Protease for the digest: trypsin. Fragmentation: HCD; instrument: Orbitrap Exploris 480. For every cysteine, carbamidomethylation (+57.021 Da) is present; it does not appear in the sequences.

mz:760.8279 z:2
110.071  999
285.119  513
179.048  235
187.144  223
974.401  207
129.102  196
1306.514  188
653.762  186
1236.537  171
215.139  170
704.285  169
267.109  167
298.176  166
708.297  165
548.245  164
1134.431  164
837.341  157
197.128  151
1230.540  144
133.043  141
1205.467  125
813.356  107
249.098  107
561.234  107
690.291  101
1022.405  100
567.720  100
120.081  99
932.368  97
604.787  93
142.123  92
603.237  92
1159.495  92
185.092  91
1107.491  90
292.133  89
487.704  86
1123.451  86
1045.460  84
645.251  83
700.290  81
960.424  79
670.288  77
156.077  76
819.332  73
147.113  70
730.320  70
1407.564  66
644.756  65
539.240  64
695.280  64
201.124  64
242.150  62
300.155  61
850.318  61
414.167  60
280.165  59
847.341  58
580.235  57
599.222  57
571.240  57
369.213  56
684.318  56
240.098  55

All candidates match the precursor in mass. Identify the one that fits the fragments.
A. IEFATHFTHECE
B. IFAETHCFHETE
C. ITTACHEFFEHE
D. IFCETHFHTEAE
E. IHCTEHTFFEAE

Select C (ITTACHEFFEHE). The b and y ions that match come to 2 for A, 2 for B, 21 for C, 2 for D and 2 for E.

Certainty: near certain, 99%
Fragment ions:
* 285.119 = y2+
* 414.167 = y3+
* 561.234 = y4+
* 708.297 = y5+
* 837.341 = y6+
* 974.401 = y7+
* 487.704 = y7++
* 1134.431 = y8+
* 567.720 = y8++
* 1205.467 = y9+
* 603.237 = y9++
* 1306.514 = y10+
* 653.762 = y10++
* 1407.564 = y11+
* 704.285 = y11++
* 215.139 = b2+
* 684.318 = b6+
* 813.356 = b7+
* 960.424 = b8+
* 1107.491 = b9+
* 1236.537 = b10+
* 267.109 = y2-H2O+
* 690.291 = y5-H2O+
* 819.332 = y6-H2O+
* 644.756 = y10-H2O++
* 695.280 = y11-H2O++
* 197.128 = b2-H2O+
* 298.176 = b3-H2O+
* 369.213 = b4-H2O+
* 187.144 = a2+
* 110.071 = H immonium
* 120.081 = F immonium
* 133.043 = C(cam) immonium